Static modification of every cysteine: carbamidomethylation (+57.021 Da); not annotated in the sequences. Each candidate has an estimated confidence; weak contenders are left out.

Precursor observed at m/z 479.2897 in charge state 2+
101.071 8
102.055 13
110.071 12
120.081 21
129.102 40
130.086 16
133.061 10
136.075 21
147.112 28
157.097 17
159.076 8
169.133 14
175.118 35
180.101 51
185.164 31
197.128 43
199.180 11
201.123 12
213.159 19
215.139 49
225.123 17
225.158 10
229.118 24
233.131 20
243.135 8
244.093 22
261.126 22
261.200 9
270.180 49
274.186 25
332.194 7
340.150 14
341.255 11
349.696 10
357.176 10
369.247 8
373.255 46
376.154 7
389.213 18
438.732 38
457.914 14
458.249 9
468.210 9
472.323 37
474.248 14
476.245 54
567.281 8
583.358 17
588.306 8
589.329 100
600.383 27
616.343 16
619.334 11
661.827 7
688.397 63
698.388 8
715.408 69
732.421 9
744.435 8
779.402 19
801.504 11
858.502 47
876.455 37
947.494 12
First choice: VGLVLSGGGAK
Confidence: likely
Competing matches: VGIVLSGGGAK (long shot)
These differ only by I and L, which have the same mass.
Observed mass: 956.565 Da
Ion assignments under the best match: {"129.102": "a2", "130.086": "y1-NH3", "147.112": "y1", "157.097": "b2", "201.123": "y2-NH3", "270.180": "b3", "332.194": "y4", "341.255": "a4", "369.247": "b4", "389.213": "y5", "476.245": "y6", "589.329": "y7", "688.397": "y8", "858.502": "y10"}
Another precursor seems to contribute: ELDQVVVR, charge 2, m/z 479.27; its peaks: y1 175.118, b2 243.135, y2 274.186, y3 373.255, y4 472.323, y5 600.383, y6 715.408

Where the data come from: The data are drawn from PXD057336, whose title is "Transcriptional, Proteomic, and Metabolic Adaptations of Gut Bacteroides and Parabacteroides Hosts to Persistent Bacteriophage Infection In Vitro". The proteins were cleaved with trypsin. Recorded with HCD fragmentation (instrument: Orbitrap Exploris 480).